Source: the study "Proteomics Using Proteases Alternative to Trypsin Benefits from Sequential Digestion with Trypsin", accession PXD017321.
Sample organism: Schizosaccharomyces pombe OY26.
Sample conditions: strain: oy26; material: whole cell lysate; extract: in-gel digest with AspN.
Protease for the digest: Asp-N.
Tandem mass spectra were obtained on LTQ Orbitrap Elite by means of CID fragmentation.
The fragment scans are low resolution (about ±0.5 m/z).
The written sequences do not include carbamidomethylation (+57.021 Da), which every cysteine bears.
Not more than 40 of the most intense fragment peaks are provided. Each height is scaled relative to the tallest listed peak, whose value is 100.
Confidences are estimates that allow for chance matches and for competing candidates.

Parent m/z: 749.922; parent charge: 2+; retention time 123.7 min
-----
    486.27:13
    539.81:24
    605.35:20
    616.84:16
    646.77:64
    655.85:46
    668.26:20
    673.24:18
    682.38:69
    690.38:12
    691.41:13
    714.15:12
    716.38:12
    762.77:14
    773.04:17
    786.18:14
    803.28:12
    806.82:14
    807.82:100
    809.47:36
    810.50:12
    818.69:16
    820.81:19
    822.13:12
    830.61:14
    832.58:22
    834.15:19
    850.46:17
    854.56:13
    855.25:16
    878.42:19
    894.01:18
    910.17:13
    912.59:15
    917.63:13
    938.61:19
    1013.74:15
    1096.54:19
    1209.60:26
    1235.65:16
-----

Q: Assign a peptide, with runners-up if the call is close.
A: DELKPLIESALTAV, probability 99%

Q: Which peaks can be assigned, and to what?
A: 690.38 = y7, 803.28 = y8, 1013.74 = y10, 486.27 = b4, 809.47 = b7, 938.61 = b8, 1096.54 = b10, 1209.60 = b11, 655.85 = b12++, 668.26 = a6, 810.50 = b7 iso1

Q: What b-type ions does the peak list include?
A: b4, b7, b8, b10, b11 and b12.